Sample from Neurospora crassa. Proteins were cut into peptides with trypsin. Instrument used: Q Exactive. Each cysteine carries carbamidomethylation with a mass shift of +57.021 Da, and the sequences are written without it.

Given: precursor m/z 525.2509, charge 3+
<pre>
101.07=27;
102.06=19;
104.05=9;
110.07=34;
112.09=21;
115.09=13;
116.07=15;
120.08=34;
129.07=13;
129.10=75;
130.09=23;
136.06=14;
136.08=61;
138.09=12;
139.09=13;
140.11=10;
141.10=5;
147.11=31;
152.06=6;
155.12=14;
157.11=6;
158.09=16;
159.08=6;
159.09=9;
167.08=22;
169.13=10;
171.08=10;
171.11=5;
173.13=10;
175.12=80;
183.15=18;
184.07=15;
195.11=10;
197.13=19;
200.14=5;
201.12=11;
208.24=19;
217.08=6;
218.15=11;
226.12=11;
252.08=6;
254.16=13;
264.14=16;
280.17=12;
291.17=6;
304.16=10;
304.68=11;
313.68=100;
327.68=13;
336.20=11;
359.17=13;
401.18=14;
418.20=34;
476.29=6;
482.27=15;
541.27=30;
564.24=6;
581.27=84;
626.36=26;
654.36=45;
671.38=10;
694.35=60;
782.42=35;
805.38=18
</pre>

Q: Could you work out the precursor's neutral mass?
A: 1572.731 Da [(m/z − 1.00728) × 3].

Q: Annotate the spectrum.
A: 101.07 immonium Q; 102.06 immonium E; 112.09 immonium R-NH3; 136.08 immonium Y; 157.11 y1-H2O; 158.09 y1-NH3; 175.12 y1; 304.16 y2; 327.68 b6-H3PO4++; 359.17 b3; 401.18 y3-NH3; 418.20 y3; 541.27 b5-H3PO4; 564.24 y4-NH3; 581.27 y4; 654.36 b6-H3PO4; 694.35 y5; 782.42 b7-H3PO4; 805.38 y6-NH3

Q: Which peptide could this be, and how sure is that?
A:
  DSRLS[Phospho]IQIYNER (confidence 0.95)

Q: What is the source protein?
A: DUF8035 domain-containing protein (NCU00627, Q7SI25), residues 420 to 431.

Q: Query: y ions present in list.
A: y1, y2, y3, y4 and y5.

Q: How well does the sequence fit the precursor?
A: The error is +0.7 ppm relative to the theoretical m/z of 525.2505.

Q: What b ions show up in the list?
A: b3.